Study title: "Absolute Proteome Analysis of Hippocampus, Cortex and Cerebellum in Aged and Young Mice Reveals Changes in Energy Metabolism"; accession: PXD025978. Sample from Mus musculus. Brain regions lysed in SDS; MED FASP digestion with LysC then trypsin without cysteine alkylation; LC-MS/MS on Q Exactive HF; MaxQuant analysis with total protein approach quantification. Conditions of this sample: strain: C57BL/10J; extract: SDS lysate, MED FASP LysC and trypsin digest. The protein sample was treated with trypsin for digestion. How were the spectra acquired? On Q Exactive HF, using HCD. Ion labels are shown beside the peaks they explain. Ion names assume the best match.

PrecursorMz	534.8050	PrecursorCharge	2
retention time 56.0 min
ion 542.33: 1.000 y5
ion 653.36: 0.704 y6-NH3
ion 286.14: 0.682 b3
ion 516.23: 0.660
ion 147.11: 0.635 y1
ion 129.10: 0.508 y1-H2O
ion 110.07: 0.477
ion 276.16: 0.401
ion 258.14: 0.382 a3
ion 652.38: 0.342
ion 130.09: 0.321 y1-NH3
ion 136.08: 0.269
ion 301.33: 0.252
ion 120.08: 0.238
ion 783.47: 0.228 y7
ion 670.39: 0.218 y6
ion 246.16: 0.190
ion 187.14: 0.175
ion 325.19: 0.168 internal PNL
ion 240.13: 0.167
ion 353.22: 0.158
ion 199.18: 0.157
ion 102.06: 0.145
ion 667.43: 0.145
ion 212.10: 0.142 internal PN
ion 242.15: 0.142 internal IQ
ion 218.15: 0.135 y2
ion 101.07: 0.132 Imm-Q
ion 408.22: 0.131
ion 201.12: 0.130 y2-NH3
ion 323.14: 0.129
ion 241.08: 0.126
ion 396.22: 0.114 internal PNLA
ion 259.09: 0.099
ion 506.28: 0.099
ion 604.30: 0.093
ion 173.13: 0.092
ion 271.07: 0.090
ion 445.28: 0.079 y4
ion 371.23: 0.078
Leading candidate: GDLIQPNLAK
Certainty: 0.99
PTMs: none
Calculated monoisotopic mass: 1067.5975 Da
Bond coverage: 6 of 9
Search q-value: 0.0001
Species: Mus musculus
Stretches of unproven order: G1-L3, N7-L8